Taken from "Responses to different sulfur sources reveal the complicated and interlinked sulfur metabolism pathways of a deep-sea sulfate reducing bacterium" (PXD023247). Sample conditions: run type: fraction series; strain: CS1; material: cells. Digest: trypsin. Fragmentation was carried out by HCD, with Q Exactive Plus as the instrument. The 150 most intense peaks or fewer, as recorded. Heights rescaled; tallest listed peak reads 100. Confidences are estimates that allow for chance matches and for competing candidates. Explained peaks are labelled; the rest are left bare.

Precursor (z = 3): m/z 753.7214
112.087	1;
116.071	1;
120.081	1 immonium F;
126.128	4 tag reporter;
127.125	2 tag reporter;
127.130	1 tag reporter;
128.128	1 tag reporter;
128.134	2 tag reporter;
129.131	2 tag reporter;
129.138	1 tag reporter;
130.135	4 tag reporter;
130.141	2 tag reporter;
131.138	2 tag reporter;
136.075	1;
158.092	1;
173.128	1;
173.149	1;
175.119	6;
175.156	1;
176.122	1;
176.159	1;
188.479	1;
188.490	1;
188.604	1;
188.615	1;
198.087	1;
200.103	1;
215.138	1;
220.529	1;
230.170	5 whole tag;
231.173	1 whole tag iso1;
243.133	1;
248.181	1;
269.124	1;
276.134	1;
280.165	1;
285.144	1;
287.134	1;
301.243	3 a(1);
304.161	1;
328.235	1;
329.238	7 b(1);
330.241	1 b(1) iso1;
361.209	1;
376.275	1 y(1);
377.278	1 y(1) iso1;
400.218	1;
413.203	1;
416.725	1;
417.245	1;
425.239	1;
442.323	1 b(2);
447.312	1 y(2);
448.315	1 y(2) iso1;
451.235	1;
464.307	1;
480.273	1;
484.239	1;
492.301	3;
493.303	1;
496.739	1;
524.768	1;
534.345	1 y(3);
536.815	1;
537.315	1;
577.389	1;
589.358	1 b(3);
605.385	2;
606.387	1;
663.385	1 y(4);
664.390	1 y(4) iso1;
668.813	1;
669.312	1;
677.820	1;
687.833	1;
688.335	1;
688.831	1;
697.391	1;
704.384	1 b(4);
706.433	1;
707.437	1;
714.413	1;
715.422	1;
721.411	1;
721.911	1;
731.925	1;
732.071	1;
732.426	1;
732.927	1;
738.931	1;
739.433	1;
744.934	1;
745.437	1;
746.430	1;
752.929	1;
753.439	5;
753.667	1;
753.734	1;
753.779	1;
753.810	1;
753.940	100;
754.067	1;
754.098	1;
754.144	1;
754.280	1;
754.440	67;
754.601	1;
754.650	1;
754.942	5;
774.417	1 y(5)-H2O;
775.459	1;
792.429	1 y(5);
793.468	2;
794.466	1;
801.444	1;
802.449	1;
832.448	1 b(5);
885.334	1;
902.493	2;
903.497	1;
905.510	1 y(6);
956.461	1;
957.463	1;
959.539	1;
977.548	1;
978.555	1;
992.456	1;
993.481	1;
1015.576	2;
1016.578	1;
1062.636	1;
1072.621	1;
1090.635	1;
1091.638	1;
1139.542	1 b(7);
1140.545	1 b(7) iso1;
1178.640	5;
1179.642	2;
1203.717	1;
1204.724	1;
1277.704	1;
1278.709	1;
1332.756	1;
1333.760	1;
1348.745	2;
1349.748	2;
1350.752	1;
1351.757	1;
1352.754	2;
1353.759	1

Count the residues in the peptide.
It has 15 residues.

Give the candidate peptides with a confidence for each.
1) (tmt)-VLM(ox)DQC(cam)FQSIEESAK(tmt) | firm, 99%
Looks chimeric with: (tmt)-VYITSPSIIER [z=2] - 175.119 (y(1)), 304.161 (y(2)), 417.245 (y(3)), 492.301 (b(2)), 605.385 (b(3)), 706.433 (b(4)), 714.413 (y(6)), 793.468 (b(5)), 801.444 (y(7)), 902.493 (y(8)), 977.548 (b(7)), 1015.576 (y(9)), 1090.635 (b(8)), 1178.640 (y(10)), 1203.717 (b(9)), 1332.756 (b(10))